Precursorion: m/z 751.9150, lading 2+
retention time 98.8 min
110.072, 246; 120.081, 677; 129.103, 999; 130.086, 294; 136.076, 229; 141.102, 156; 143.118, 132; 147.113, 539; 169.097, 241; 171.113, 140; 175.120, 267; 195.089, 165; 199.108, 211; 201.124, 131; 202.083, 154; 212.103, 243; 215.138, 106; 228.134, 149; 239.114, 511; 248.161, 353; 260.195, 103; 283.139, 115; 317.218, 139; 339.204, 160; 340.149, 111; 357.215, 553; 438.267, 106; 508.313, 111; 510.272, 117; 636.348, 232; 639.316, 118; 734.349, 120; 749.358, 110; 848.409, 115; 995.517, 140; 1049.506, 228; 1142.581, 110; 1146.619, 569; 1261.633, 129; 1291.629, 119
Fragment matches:
- y1, 147.113
- y2, 248.161
- y4, 508.313
- y10, 1146.619
- y11, 1261.633
- b3, 357.215
- b9, 995.517
- b10, 1142.581
- y1-H2O, 129.103
- y1-NH3, 130.086
- b3-H2O, 339.204
- PGQ internal, 283.139
- F immonium, 120.081
Potential peptides:
  KLDPGQNIEFLTK | 99%
Precursor error: +0.9 ppm; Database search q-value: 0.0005; Protein: DnaJ homolog subfamily B member 1 (dnj-1, Q17438); Residues: 38-50; Organism: Caenorhabditis elegans; Precursor neutral mass: 1501.815 Da; Order not shown by the fragments: K1-L2, P4-E9

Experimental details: Species in the dataset: Caenorhabditis elegans and Homo sapiens. The proteins were cleaved with trypsin. How were the spectra acquired? On Q Exactive HF, using HCD.